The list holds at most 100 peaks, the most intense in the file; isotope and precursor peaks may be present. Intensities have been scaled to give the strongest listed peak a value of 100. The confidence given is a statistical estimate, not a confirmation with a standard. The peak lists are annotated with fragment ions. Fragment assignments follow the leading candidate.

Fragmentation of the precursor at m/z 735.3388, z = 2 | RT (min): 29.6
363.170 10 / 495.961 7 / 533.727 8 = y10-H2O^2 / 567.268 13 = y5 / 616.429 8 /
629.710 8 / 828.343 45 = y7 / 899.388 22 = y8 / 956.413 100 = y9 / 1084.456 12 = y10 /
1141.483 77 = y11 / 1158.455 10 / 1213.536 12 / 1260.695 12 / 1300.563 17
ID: GISAGQGASC[+71.0371]GFGMR
Match probability: 40%
Neutral mass: 1468.663 Da

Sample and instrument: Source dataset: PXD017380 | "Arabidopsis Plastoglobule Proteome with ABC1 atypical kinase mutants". Species: Arabidopsis thaliana. Recorded for this sample: strain: Col-0; time: 2.5 weeks growth; medium: soil, 16 hour photoperiod. Proteins were subjected to digestion with trypsin. Measurements were performed with Q Exactive as the instrument.